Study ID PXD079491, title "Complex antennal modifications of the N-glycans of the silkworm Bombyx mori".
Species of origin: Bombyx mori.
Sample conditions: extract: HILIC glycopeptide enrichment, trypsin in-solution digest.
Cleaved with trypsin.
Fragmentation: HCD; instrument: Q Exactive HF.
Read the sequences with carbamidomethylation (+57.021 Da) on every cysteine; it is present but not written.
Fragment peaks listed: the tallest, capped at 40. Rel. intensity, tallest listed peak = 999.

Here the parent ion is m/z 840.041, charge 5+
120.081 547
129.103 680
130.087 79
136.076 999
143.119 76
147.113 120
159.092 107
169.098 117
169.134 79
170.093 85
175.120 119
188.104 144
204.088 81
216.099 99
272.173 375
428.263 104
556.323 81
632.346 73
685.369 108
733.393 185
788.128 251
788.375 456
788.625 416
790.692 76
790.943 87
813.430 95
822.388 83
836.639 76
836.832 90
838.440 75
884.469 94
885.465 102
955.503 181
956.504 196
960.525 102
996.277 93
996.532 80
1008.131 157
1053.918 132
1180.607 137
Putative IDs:
* SAPYLKPKPPKPGCQAAHFAIDHYAGNVGYNITGWLEK | low
Precursor neutral mass: 4195.169 Da
Peak annotations: 136.076 Y immonium | 129.103 y1-H2O | 120.081 F immonium | 956.504 b18-NH3^2 | 733.393 y6 | 1180.607 y10 | 147.113 y1 | 159.092 W immonium | 960.525 y8 | 130.087 y1-NH3 | 836.639 parent-NH3^5 | 632.346 y5
Likely also present: FGNEINPDGSYTYFYETNNGIAAQEQGVPR, charge 4, m/z 838.64; its peaks: 175.120 y1 | 272.173 y2 | 428.263 y4 | 556.323 y5 | 685.369 y6 | 813.430 y7 | 884.469 y8 | 955.503 y9